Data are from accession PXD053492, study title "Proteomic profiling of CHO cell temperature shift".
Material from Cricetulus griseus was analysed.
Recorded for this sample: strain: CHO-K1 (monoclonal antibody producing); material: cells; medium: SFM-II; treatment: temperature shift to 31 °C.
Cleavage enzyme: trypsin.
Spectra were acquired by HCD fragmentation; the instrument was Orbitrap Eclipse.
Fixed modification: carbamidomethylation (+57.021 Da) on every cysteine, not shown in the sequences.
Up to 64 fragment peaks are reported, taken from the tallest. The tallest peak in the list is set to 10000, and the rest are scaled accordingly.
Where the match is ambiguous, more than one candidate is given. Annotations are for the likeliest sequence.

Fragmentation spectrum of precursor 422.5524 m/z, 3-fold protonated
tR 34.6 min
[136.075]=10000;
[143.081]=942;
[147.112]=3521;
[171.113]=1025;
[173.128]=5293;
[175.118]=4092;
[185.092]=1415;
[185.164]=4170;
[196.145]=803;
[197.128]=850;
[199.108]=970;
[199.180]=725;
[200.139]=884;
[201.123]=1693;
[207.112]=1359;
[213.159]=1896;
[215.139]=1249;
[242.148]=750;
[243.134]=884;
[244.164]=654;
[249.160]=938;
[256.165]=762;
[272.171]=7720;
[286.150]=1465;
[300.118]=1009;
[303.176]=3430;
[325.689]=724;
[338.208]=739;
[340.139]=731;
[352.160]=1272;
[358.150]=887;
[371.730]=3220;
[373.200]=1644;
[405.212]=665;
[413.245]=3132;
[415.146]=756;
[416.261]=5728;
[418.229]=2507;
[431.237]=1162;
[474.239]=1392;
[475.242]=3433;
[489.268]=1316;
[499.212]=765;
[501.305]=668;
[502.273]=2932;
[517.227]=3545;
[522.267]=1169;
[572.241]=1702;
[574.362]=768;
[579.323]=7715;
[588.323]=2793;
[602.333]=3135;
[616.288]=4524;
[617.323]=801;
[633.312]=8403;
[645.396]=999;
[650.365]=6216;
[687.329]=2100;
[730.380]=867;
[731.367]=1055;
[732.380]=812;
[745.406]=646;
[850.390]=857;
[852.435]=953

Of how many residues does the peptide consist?
Length: 11 residues.

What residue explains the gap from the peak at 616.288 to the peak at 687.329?
The distance between the peaks is 71.041, which fits the residue mass of alanine (A), 71.037.

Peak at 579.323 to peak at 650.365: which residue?
Gap: 71.042 | Match: alanine (A) | Residue mass: 71.037

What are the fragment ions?
136.075  imm. Y
175.118  y(1)
286.150  y(2)-NH3
303.176  y(2)
405.212  YIQ internal
416.261  y(3)
499.212  b(5)-H2O
517.227  b(5)
579.323  y(4)
616.288  b(6)
650.365  y(5)
687.329  b(7)
850.390  b(8)

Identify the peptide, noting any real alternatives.
KGESDVAYIQR
Assignment confidence: confident, 99%

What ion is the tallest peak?
The peak at m/z 136.075 belongs to imm. Y, i.e. the immonium ion of tyrosine.

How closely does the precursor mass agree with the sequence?
Theory gives m/z 422.5543; the error is then -4.6 ppm.